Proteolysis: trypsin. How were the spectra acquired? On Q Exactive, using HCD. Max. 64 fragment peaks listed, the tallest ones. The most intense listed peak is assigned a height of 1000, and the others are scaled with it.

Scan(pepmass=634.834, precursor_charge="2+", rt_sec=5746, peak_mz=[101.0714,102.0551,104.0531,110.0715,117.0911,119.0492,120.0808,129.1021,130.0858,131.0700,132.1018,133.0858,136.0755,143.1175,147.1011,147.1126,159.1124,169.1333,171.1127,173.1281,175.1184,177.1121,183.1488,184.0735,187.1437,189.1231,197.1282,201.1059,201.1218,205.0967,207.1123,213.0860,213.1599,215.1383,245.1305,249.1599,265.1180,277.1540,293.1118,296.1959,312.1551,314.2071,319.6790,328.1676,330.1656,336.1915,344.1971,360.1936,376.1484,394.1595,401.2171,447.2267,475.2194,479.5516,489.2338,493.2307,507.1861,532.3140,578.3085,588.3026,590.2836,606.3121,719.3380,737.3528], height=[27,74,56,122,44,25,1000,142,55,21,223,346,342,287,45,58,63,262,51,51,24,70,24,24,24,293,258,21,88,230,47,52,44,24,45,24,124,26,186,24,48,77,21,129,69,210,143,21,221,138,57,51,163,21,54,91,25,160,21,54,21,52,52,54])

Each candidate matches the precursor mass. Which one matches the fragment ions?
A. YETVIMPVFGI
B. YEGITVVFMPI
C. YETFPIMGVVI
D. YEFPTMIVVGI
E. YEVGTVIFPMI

A fits best. Number of matched b and y ions: 9 for A, 3 for B, 3 for C, 3 for D and 3 for E.

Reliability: 99%
Peak assignments:
m/z 120.0808: imm F
m/z 136.0755: imm Y
m/z 189.1231: y2
m/z 169.1333: internal PV-CO
m/z 197.1282: internal PV
m/z 205.0967: internal FG
m/z 132.1018: y1
m/z 376.1484: b3-H2O
m/z 336.1915: y3
m/z 293.1118: b2
m/z 475.2194: b4-H2O
m/z 532.3140: y5
m/z 344.1971: internal VIM
m/z 394.1595: b3
m/z 328.1676: internal MPV
m/z 265.1180: a2
m/z 493.2307: b4
m/z 201.1218: internal TV
m/z 314.2071: internal TVI
m/z 102.0551: imm E
m/z 330.1656: internal ETV
m/z 401.2171: internal PVFG
m/z 104.0531: imm M
m/z 737.3528: b6
m/z 588.3026: b5-H2O
m/z 719.3380: b6-H2O
m/z 606.3121: b5
m/z 171.1127: y2-H2O
m/z 173.1281: internal TV-CO
m/z 312.1551: internal ETV-H2O
m/z 245.1305: internal IM
m/z 213.1599: internal VI
m/z 296.1959: internal TVI-H2O